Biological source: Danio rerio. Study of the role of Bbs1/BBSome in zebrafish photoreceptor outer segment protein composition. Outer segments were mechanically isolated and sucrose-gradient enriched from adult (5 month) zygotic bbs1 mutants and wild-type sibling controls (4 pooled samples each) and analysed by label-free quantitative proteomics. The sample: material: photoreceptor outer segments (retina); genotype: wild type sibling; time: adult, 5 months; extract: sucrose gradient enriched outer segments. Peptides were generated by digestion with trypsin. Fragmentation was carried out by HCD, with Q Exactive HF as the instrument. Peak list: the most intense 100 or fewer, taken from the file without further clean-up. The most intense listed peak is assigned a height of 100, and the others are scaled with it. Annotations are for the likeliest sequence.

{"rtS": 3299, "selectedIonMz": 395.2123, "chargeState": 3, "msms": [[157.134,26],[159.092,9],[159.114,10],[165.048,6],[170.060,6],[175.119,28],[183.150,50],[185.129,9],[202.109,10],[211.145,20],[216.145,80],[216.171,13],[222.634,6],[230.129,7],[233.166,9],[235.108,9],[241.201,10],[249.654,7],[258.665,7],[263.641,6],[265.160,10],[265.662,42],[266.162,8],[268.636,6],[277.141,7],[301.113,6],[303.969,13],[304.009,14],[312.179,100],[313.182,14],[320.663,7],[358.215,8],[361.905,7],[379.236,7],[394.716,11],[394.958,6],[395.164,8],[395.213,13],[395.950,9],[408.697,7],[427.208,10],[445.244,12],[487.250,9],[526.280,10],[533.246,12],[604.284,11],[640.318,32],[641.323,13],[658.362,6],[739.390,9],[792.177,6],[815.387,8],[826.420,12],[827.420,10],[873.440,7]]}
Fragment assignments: 175.119 (y1 +R), 312.179 (y2 +H), 427.208 (y3 +D), 526.280 (y4 +V), 263.641 (y4^2), 640.318 (y5 +N), 320.663 (y5^2), 739.390 (y6 +V), 826.420 (y7 +S), 487.250 (y8^2 +F), 211.145 (b2 +PL), 358.215 (b3 +F), 445.244 (b4 +S), 658.362 (b6 +VN), 183.150 (a2), 395.213 (p^3), 235.108 (int FS), 313.182 (y2 M+1), 641.323 (y5 M+1), 827.420 (y7 M+1)
Suggested sequence: PLFSVNVDHR
Reliability: near certain
Molecular formula: C53H82N16O15
Error: +0.4 ppm
Explained intensity: 47%
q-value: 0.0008
From protein: Translocon-associated protein subunit delta (ssr4, Q6IQ57)
Position in protein: 125-134
Protein's organism: Danio rerio
Residues the ladder does not order: P1-L2